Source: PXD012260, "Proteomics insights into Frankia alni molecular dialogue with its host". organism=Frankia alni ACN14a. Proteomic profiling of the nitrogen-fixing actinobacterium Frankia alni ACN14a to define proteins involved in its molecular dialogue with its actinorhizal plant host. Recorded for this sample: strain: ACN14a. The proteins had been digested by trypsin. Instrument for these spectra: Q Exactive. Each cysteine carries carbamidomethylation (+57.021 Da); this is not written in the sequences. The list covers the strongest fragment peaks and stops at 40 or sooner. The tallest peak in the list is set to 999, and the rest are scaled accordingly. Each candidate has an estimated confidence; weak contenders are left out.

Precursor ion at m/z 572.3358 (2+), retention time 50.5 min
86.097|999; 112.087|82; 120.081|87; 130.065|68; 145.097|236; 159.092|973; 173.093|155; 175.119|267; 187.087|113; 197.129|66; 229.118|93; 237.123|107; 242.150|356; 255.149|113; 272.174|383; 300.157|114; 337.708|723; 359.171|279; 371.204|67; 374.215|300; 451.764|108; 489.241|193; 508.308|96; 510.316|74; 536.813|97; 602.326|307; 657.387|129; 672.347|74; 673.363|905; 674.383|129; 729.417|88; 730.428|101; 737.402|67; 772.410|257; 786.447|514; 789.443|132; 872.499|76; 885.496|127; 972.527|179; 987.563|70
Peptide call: AGLLDFVRPR
Probability: 99%
Modifications: none
Theoretical neutral mass: 1142.6560 Da
Error: +0.9 ppm
Bond coverage: 7 of 9
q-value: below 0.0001
From protein: ATP binding protein (FRAAL1291, Q0RR70)
Protein positions: 14-23
Annotated peaks:
- 86.10: Imm-L/I
- 112.09: Imm-R-17
- 120.08: Imm-F
- 175.12: y1
- 229.12: int. LD
- 242.15: b3
- 255.15: y2-17
- 272.17: y2
- 337.71: y5^2+
- 451.76: y7^2+
- 508.31: y8^2+
- 510.32: y4-17
- 536.81: y9^2+
- 657.39: y5-17
- 772.41: y6-17
- 789.44: y6
- 872.50: b8
- 885.50: y7-17
Likely also present: TAWLALDAAGR (2+, m/z 572.81): b2 173.09, b3 359.17, y4 374.22, y5 489.24, y6 602.33, y7 673.36, y8 786.45, y9 972.53